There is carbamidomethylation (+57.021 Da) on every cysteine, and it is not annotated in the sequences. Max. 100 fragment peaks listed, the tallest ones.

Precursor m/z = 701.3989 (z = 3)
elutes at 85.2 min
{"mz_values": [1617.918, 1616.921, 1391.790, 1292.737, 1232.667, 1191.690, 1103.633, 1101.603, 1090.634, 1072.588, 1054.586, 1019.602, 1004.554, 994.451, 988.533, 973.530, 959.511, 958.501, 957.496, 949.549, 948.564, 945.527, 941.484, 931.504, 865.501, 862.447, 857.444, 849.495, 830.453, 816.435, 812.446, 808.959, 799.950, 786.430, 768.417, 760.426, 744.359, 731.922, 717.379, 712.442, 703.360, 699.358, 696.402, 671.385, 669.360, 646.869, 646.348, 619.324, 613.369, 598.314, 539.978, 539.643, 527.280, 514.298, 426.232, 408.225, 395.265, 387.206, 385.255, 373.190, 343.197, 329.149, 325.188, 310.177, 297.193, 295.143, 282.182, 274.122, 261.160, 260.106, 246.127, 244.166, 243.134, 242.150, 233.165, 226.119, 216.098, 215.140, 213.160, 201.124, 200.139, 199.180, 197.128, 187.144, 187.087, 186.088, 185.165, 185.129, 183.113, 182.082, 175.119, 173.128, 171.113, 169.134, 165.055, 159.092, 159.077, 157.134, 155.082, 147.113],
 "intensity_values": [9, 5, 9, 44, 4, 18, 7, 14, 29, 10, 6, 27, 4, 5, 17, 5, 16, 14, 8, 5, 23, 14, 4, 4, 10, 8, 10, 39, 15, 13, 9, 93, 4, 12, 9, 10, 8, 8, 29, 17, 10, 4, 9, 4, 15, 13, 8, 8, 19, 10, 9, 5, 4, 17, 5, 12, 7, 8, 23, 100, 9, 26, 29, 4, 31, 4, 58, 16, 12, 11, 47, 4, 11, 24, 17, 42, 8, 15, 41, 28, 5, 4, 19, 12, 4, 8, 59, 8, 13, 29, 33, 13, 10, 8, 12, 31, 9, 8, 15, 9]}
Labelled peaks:
- 175.119: y1
- 385.255: y3
- 514.298: y4
- 613.369: y5
- 712.442: y6
- 849.495: y7
- 948.564: y8
- 1019.602: y9
- 1090.634: y10
- 1191.690: y11
- 1292.737: y12
- 646.869: y12^2
- 1391.790: y13
- 696.402: y13^2
- 731.922: y14^2
- 760.426: y15^2
- 1616.921: y16
- 808.959: y16^2
- 865.501: y17^2
- 945.527: y18^2
- 213.160: b2
- 373.190: b3
- 799.950: y16-18^2
- 185.165: a2
- 155.082: internal-PG
- 171.113: internal-AV
- 173.128: internal-VT-28
- 183.113: internal-VT-18
- 201.124: internal-VT
- 226.119: internal-PGA
- 242.150: internal-AAV
- 246.127: internal-CL-28
- 260.106: internal-VC
- 274.122: internal-CL
- 325.188: internal-PGAV
- 343.197: internal-TAAV
- 426.232: internal-PGAVT
- 527.280: internal-PGAVTT
- 1617.918: y16 13C
Leading candidate: IVCLPGAVTTAAVHVVEPLR (firm, 99%)
Molecular formula: C94H160N26O26S
Calculated monoisotopic mass: 2101.1718 Da
Backbone bonds with an ion: 17 of 19
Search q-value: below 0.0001
Source protein: Semialdehyde dehydrogenase family protein (MXAN_2560, Q1D994)
Protein positions: 128-147
Measured neutral mass: 2101.175 Da

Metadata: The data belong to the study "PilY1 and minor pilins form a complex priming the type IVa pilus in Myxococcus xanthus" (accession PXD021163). In terms of species, the sample is from Myxococcus xanthus DK 1622. The protease used was trypsin. The instrument used was Q Exactive.